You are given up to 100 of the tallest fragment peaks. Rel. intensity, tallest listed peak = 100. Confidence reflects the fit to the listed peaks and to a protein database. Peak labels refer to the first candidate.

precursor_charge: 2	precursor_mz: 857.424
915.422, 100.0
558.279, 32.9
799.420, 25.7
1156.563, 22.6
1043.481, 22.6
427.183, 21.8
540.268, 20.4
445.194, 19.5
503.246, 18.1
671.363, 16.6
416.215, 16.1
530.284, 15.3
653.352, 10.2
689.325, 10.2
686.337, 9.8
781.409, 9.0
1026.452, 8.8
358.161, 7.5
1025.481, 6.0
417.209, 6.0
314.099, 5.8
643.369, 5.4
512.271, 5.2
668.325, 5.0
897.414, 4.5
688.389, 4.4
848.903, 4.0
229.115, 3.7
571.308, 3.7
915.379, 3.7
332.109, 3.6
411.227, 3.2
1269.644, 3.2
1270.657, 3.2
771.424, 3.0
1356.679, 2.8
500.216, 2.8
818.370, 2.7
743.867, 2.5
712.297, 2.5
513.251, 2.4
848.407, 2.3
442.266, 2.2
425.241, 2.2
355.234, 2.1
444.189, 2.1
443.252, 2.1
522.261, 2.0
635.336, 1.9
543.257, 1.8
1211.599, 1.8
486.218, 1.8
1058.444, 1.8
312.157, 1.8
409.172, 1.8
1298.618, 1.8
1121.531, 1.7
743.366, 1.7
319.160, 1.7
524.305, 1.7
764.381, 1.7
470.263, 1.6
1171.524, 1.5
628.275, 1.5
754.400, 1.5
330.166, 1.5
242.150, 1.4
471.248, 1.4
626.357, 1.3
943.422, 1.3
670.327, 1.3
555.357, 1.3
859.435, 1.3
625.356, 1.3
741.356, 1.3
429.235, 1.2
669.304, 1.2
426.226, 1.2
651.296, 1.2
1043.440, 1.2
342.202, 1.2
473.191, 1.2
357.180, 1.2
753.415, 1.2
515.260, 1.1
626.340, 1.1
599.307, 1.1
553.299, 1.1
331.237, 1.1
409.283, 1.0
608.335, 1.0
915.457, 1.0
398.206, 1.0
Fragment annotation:
mz,ion
319.160,y3 +DGK
416.215,y4 +P
503.246,y5 +S
689.325,y6 +W
818.370,y7 +E
915.422,y8 +P
1043.481,y9 +Q
1156.563,y10 +L
1269.644,y11 +I
1356.679,y12 +S
743.366,y13++ +E
229.115,b2 +ID
358.161,b3 +E
445.194,b4 +S
558.279,b5 +I
671.363,b6 +L
799.420,b7 +Q
1211.599,b10 +PEW
1298.618,b11 +S
398.206,y4-H2O
486.218,y5-NH3
897.414,y8-H2O
1026.452,y9-NH3
670.327,y12-NH3++
427.183,b4-H2O
540.268,b5-H2O
653.352,b6-H2O
781.409,b7-H2O
330.166,a3
530.284,a5
643.369,a6
771.424,a7
848.407,p-H2O++
848.903,p-NH3++
242.150,int(LQ)
314.099,int(DES-H2O)
332.109,int(DES)
355.234,int(ILQ)
442.266,int(SILQ)
443.252,int(ESIL)
500.216,int(PEWS)
712.297,int(PEWSPD)
743.867,y13++ isotope
1270.657,y11 isotope
First choice: IDESILQPEWSPDGK
How sure: confident
Runners-up: none
Modified residues: none
Molecular formula: C76H116N18O27
Monoisotopic mass: 1712.8257 Da
Backbone bonds with an ion: 11 of 14
Source protein: Peptidase S9 prolyl oligopeptidase catalytic domain-containing protein (EDS130_LOCUS28593, A0A815AYN9)
Position in protein: 276-290

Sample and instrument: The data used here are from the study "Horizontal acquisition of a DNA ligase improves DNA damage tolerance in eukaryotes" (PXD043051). Derived from Adineta vaga. Experimental condition: material: whole animal soluble protein extract. The digest was prepared with trypsin. The experiment used timsTOF Pro as its mass spectrometer.